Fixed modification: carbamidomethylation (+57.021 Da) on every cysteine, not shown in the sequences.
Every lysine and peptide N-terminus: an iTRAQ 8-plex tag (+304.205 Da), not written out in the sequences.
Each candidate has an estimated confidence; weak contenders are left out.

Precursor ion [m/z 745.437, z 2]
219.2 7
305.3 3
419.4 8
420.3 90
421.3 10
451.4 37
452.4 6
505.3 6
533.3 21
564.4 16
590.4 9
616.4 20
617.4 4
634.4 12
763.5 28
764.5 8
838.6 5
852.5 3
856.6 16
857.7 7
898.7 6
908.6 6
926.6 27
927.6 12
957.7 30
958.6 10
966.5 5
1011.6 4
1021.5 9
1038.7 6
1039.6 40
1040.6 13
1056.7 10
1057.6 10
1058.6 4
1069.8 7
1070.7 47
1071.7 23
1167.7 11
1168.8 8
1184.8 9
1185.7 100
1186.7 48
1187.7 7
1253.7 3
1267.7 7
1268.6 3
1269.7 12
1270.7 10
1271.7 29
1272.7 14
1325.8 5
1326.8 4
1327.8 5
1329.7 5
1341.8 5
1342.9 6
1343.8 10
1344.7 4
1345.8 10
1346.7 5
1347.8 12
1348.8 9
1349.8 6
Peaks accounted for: 451.4 -> y1; 564.4 -> y2; 856.6 -> y4; 957.7 -> y5; 1070.7 -> y6; 420.3 -> b1; 533.3 -> b2; 634.4 -> b3; 763.5 -> b4; 926.6 -> b5; 1039.6 -> b6; 838.6 -> y4-H2O; 616.4 -> b3-H2O; 908.6 -> b5-H2O; 1021.5 -> b6-H2O; 505.3 -> a2; 1011.6 -> a6; 421.3 -> b1 isotope; 452.4 -> y1 isotope; 764.5 -> b4 isotope; 857.7 -> y4 isotope; 927.6 -> b5 isotope; 958.6 -> y5 isotope; 1040.6 -> b6 isotope; 1071.7 -> y6 isotope
What it could be:
1. DLTEYLK	very strong, 99%
Mods: only the fixed ones
Formula: C54[13C]14H112N14[15N]2O20
Calculated monoisotopic mass: 1488.8649 Da
Intensity explained: 54%
Neutral mass: 1488.859 Da

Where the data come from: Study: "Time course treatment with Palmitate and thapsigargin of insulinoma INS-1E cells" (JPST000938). Sample species: Rattus rattus. The sample: material: INS-1E insulinoma cells; strain: INS-1E. Cleavage enzyme: trypsin. MS2 spectra: CID, acquired on LTQ Orbitrap Velos. Fragments were measured at unit resolution, so match them within 0.5 m/z.